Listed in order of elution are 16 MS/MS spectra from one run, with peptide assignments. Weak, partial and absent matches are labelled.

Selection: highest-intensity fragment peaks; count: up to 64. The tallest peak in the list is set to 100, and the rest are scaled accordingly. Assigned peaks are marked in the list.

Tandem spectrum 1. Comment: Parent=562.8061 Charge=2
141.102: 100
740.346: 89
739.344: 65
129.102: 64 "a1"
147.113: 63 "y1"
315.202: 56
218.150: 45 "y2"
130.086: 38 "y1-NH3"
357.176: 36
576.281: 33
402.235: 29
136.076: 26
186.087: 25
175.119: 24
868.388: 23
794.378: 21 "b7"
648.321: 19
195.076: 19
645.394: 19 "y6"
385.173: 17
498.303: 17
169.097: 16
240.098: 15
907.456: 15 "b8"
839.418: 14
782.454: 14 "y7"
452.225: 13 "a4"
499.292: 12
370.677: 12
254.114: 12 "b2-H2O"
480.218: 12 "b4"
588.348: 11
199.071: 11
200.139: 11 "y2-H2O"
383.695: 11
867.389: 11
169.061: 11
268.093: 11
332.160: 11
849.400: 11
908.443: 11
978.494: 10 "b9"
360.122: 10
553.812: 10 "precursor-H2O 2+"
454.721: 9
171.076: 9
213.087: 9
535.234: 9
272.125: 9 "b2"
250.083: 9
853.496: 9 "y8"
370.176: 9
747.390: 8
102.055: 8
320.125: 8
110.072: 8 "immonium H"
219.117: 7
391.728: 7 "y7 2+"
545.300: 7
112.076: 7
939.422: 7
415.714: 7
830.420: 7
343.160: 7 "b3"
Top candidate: K(+27.99)DAHSNLLAK, 55%; (+27.99)-KDAHSNLLAK, 25%; other, 20%
The peaks do not settle the modification site.
Protein match: Protein NipSnap homolog 2 (Nipsnap2, O55126) | Position in protein: 53-62 | Species: Mus musculus

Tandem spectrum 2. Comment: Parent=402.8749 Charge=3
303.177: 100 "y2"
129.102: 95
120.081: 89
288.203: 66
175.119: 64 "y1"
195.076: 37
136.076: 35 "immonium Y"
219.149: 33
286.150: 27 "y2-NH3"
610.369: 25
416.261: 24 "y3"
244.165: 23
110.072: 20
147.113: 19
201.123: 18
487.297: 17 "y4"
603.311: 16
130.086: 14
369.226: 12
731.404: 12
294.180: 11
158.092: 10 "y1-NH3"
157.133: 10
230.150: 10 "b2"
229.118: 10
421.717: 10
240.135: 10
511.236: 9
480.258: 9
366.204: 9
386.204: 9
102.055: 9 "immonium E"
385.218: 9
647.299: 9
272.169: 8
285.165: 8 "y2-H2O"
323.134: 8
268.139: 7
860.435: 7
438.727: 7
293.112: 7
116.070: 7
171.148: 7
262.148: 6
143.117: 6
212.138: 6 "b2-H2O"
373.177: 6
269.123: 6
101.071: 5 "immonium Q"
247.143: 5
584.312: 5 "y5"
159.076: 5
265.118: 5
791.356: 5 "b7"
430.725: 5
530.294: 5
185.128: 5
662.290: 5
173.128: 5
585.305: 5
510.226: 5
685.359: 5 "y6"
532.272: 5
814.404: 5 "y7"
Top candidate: TKYETD(-18.01)AIQR, 80%; TKYET(-18.01)DAIQR, 5%; other, 15%
The peaks do not settle the modification site.

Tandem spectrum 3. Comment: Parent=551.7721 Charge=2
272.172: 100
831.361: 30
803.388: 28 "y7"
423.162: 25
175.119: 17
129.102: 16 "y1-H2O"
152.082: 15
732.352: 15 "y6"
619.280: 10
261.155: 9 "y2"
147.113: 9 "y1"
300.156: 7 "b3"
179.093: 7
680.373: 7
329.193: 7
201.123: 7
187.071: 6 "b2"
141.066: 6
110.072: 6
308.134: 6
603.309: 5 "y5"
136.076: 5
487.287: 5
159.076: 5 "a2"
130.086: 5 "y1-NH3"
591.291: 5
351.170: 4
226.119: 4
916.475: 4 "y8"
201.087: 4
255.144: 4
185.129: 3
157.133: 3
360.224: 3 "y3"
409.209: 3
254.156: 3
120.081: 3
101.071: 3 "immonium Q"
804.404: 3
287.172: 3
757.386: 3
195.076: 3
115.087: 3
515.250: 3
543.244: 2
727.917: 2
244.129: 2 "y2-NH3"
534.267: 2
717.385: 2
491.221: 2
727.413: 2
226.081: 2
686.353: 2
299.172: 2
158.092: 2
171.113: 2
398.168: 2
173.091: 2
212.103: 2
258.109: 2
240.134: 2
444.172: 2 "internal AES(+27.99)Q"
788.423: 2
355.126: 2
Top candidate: ADIAES(+27.99)QVNK, 90%
Elemental formula: C45H75N13O19 | Bonds covered: 7 of 9 | Residues the ladder does not order: A1-D2, S6-Q7

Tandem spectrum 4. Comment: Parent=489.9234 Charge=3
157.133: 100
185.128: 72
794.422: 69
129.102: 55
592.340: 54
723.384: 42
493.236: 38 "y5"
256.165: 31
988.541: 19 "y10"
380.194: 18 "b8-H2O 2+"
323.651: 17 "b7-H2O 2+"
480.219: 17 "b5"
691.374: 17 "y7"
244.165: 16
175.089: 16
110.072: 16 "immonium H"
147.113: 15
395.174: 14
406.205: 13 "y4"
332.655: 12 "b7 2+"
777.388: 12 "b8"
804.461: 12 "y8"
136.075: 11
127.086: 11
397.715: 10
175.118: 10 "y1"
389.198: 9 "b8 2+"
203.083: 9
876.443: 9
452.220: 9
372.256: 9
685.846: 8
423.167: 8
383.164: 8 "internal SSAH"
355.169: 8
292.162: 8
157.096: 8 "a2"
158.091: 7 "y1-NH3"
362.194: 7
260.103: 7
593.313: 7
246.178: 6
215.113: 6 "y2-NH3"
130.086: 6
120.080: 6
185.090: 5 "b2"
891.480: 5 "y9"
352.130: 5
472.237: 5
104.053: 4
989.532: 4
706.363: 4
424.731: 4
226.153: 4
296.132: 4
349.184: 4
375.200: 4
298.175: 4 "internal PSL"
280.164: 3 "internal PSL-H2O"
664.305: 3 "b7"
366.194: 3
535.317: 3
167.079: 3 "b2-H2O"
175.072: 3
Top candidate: PSSAHPSLVVSSSGR, 99%
Elemental formula: C61H102N20O22 | Bonds covered: 8 of 14 | Protein match: Tripartite motif-containing protein 72 (Trim72, Q1XH17) | Position in protein: 295-309 | Species: Mus musculus | Residues the ladder does not order: P1-S2, S3-H5, S12-G14

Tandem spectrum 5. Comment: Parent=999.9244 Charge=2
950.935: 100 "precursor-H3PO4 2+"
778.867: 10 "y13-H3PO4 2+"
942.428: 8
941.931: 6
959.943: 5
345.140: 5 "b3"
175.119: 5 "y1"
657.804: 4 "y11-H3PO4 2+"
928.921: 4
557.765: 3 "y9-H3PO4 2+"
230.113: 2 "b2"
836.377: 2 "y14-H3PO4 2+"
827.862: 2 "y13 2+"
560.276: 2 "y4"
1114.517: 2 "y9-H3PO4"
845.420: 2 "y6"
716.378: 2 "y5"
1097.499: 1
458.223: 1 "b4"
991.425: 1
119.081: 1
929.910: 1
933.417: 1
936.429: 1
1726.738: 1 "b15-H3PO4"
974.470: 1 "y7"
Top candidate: TQDIEAEAS(+79.97)EERQQER, 95%
Elemental formula: C75H124N25O37P | Bonds covered: 8 of 15 | Protein match: Isoform 2 of Sarcalumenin (Srl, Q7TQ48-1) | Position in protein: 434-449 | Species: Mus musculus | Residues the ladder does not order: T1-Q2, E5-S9, Q13-E15

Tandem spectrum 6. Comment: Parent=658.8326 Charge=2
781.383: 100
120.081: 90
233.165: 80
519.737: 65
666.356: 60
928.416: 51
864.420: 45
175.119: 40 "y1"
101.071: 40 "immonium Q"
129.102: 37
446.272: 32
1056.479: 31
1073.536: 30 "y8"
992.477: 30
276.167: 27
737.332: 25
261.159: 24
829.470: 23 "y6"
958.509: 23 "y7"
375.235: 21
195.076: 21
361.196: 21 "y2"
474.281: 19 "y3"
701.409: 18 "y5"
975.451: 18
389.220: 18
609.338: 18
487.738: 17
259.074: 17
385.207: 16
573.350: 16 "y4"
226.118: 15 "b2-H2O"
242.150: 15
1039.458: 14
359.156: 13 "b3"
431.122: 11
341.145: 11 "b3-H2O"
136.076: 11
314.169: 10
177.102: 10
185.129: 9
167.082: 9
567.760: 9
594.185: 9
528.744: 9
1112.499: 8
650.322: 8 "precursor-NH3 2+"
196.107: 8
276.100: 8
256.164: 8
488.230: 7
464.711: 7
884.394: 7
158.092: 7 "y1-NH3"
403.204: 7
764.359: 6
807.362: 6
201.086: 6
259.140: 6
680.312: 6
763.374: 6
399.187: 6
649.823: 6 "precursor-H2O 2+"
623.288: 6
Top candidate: (+27.99)-SKDEQQVIWR, 85%; S(+27.99)KDEQQVIWR, 5%
The peaks do not settle the modification site.
Elemental formula: C57H89N17O19 | Bonds covered: 8 of 9 | Protein match: Macrophage mannose receptor 1 (Mrc1, Q61830) | Position in protein: 692-701 | Species: Mus musculus | Residues the ladder does not order: S1-K2

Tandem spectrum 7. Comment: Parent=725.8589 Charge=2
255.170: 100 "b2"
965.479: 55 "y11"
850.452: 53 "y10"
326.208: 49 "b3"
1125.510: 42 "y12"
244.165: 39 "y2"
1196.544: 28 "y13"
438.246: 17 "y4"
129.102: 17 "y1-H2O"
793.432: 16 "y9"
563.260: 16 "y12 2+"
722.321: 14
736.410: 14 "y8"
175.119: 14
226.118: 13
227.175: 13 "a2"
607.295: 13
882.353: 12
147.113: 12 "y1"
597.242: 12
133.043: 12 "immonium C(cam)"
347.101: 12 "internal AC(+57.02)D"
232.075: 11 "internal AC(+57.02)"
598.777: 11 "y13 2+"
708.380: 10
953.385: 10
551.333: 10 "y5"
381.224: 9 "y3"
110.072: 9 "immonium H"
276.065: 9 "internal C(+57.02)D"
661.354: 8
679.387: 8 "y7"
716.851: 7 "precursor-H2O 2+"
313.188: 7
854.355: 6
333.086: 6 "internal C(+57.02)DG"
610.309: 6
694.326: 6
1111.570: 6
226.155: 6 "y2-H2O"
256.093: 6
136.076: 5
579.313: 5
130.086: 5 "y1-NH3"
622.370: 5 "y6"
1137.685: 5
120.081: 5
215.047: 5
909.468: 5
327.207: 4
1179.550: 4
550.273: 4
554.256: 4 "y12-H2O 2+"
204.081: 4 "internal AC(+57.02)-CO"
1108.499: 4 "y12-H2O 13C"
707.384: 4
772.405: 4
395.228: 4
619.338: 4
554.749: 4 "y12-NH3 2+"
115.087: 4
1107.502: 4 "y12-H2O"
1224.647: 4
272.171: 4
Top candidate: (+27.99)-IIAC(+57.02)DGGGGALGHPK, 90%
Elemental formula: C61H99N19O20S | Bonds covered: 13 of 14 | Protein match: NADH dehydrogenase [ubiquinone] iron-sulfur protein 6, mitochondrial (Ndufs6, P52503) | Position in protein: 76-90 | Species: Mus musculus | Residues the ladder does not order: I1-I2

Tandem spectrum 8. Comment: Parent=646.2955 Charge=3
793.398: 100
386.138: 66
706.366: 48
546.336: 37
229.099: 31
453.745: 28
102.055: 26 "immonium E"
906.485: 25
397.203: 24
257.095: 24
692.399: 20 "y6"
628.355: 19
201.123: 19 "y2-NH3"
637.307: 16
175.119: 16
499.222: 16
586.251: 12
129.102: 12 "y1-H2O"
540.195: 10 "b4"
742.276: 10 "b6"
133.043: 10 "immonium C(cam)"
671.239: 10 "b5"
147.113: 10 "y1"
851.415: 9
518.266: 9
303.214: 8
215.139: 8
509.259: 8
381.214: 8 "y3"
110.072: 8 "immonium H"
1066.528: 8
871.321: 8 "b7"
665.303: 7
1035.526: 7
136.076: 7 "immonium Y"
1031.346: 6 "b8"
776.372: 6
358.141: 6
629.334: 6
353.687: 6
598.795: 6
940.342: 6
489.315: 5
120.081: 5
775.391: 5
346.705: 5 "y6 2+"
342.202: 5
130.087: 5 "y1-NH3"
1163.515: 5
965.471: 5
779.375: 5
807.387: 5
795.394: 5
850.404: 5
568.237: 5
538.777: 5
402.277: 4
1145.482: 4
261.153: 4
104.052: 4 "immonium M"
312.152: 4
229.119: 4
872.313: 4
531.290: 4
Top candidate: HNNC(+71.04)MAEC(+57.02)LTPTIYAK, 70%; other, 30%

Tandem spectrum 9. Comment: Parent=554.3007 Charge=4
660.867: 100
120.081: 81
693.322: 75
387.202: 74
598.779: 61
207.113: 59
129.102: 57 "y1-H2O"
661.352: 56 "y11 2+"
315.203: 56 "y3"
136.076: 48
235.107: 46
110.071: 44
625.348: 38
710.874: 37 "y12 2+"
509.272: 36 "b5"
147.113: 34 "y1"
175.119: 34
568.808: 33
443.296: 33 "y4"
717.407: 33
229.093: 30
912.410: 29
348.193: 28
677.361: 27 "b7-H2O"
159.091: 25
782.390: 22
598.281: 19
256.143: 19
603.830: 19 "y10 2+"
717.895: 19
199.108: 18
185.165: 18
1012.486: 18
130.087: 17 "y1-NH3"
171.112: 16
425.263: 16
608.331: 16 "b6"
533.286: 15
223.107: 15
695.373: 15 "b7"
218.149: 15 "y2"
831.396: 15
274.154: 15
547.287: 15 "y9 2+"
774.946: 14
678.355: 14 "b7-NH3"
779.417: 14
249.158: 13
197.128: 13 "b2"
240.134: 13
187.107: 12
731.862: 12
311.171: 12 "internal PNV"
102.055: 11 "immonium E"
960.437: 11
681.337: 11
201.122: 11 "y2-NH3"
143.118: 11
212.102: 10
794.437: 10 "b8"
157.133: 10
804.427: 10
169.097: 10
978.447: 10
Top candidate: VPTPNVSVVDLTC(+47.98)RLEKPAK, 80%; other, 20%

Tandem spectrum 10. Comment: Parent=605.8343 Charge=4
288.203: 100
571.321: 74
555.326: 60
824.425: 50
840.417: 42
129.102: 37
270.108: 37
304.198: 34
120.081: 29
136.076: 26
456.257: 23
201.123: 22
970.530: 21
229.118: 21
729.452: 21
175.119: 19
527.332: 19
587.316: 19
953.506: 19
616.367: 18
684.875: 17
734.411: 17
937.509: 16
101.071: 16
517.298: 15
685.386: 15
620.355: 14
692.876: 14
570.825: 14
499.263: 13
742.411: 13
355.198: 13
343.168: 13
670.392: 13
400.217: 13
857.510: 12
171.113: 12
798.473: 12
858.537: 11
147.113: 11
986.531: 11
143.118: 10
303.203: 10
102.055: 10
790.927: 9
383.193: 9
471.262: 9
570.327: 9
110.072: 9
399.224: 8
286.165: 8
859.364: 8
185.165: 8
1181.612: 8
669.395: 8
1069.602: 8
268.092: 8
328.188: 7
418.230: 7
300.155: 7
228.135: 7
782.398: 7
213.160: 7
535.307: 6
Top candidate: unknown

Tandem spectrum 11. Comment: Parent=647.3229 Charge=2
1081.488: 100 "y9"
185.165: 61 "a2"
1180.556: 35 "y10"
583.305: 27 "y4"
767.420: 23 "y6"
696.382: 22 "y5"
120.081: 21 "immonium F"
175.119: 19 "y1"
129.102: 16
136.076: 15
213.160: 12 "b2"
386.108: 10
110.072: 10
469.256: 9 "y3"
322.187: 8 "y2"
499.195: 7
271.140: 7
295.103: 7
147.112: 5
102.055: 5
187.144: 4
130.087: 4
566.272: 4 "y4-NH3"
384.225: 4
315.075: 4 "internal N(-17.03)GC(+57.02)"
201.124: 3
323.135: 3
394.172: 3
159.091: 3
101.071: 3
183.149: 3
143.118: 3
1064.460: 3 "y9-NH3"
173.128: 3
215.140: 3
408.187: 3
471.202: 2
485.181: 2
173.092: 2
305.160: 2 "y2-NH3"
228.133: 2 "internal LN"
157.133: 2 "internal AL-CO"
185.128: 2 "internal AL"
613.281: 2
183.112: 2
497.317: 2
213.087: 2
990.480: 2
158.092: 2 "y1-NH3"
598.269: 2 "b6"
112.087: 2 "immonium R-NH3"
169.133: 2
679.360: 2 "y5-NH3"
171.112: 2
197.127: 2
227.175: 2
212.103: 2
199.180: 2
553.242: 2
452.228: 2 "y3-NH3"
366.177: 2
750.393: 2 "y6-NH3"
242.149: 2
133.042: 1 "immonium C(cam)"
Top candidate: LVN(-17.03)GC(+57.02)ALNFFR, 75%; other, 25%

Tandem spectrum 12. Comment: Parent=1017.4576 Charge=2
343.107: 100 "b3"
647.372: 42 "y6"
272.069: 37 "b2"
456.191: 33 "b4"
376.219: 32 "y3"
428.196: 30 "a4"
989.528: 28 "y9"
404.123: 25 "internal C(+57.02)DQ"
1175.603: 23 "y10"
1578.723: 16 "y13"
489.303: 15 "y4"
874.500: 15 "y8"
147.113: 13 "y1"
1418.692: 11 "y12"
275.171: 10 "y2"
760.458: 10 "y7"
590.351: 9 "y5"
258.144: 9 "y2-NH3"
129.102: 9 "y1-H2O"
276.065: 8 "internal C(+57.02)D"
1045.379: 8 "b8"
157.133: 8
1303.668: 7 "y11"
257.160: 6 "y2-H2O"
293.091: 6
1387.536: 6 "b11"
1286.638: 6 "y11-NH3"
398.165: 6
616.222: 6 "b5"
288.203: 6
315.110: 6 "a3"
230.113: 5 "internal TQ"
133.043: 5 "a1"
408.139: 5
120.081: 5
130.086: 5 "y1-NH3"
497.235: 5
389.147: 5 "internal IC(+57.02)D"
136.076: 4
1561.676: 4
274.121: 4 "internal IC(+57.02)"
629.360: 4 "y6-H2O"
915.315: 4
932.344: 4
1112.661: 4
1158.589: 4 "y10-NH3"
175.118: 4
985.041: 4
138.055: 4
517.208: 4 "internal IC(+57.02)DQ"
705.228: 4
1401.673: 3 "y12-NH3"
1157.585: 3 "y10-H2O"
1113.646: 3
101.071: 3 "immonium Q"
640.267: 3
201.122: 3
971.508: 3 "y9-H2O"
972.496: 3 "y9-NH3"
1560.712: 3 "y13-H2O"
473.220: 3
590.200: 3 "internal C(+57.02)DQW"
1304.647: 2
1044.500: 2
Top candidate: C(+57.02)Q(-17.03)AIC(+57.02)DQWDNLGTLTQK, 75%; other, 25%

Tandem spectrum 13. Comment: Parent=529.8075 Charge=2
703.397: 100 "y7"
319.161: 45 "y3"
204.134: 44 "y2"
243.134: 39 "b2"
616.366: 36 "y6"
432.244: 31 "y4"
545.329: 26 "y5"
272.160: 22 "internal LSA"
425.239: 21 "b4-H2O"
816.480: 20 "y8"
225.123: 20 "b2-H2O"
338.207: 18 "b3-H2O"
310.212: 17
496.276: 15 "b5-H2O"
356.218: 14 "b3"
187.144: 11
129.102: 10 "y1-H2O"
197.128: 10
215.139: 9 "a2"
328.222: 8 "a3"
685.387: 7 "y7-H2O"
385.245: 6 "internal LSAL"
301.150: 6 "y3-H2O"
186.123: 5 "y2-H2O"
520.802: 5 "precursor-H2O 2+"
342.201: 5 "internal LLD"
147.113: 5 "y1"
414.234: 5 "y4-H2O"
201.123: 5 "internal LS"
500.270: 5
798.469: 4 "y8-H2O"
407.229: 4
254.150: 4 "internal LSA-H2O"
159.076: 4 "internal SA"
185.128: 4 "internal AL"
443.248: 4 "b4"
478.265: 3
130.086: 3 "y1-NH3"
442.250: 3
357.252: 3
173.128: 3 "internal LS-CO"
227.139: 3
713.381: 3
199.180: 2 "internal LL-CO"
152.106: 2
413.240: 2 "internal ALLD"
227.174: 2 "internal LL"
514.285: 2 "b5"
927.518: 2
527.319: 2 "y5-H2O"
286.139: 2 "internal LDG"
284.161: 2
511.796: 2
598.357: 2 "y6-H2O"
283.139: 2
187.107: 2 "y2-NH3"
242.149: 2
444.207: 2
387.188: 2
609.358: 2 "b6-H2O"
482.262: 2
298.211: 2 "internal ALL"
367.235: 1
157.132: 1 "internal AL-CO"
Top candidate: (+27.99)-LTLSALLDGK, 65%; LT(+27.99)LSALLDGK, 15%; LT(+27.99)LSALIDGK, 15%

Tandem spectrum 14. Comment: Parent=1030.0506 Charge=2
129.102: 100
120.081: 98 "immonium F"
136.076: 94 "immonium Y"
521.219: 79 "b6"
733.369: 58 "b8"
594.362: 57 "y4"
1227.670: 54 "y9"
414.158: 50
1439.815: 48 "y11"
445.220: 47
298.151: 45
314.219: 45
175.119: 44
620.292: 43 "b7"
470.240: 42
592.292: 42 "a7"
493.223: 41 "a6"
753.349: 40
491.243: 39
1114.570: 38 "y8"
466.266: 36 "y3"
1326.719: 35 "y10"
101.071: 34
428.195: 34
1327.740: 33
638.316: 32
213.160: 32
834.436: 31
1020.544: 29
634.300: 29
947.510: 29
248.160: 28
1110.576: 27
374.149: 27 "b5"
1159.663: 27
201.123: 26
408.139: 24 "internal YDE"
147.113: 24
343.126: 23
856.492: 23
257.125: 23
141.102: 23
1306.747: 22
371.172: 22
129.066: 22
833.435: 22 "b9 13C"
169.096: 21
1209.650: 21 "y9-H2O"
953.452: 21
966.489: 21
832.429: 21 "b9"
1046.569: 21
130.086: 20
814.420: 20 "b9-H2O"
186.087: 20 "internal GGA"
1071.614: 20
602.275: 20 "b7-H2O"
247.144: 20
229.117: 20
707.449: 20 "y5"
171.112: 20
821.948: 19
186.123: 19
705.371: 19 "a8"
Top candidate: GMGGAFVLVLYDEIKK(+57.02)YV, 70%; other, 30%

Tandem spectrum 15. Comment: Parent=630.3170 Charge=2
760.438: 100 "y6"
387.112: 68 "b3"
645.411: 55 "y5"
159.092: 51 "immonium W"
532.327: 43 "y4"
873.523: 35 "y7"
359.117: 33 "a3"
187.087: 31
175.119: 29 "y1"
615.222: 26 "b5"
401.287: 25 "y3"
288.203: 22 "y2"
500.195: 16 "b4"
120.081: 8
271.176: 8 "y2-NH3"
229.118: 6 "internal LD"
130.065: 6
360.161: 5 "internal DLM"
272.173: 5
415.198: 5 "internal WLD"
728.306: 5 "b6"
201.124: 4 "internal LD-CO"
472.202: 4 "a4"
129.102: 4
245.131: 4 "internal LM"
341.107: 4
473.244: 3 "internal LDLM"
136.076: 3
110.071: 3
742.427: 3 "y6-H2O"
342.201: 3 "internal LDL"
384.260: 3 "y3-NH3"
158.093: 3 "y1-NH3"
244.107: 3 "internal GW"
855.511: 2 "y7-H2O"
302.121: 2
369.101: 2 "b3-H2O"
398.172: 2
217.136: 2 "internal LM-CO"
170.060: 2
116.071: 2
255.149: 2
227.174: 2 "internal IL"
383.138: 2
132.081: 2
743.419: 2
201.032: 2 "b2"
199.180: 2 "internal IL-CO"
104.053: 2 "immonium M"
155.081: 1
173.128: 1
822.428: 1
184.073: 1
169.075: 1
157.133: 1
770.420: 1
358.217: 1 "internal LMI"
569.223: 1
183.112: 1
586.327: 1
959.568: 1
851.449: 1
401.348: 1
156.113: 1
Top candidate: C(+39.99)GWLDLMILR, 75%; other, 25%

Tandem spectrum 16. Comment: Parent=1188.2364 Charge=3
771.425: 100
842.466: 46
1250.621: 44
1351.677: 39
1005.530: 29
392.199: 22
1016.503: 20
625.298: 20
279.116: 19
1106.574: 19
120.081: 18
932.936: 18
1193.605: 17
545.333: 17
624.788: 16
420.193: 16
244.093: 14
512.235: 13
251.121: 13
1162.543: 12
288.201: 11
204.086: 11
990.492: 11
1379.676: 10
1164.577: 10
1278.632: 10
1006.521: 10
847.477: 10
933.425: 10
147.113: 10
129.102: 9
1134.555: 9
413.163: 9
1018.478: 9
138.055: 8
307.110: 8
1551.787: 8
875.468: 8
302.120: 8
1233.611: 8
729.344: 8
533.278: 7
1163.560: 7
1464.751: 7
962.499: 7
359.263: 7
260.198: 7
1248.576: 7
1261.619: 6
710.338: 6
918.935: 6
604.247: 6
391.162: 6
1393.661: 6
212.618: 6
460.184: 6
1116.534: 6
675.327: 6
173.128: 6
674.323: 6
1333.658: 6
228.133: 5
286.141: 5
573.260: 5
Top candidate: no reliable match

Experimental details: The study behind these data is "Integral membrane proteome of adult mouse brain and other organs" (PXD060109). The biological material was derived from Mus musculus. Recorded for this sample: genotype: wild type; material: skeletal muscle; extract: integral membrane fraction (carbonate-extracted); time: adult. The peptides come from proteins digested with trypsin.